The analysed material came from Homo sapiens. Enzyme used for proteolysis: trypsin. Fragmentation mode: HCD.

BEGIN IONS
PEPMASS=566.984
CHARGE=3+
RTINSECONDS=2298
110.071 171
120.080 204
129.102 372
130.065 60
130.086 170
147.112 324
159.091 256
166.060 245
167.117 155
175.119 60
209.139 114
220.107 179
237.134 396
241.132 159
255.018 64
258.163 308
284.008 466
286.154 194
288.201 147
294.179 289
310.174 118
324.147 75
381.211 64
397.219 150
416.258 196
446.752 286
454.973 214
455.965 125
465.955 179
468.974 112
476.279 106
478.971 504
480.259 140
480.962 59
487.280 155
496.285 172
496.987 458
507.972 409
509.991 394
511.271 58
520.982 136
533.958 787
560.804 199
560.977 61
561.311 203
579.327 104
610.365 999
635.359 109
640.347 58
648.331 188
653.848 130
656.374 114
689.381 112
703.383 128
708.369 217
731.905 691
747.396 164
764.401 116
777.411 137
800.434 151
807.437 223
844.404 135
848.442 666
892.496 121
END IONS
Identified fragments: 110.071 imm(H), 120.080 imm(F), 129.102 y1-H2O, 130.086 y1-NH3, 147.112 y1, 159.091 imm(W), 209.139 a2, 237.134 b2, 294.179 y2, 446.752 b7++, 480.259 y3, 487.280 b8-H2O++, 496.285 b8++, 533.958 y12+++, 560.804 b9++, 560.977 precursor-H2O+++, 561.311 b9++ 13C, 579.327 y4, 635.359 b5, 703.383 b11++, 708.369 y5, 731.905 y11++, 764.401 b6, 800.434 y12++, 807.437 y6, 892.496 b7
Candidate: VHLREEKVEVWFK
Conf.: 0.90
Runners-up: nothing close
PTMs: none; Explained intensity: 43%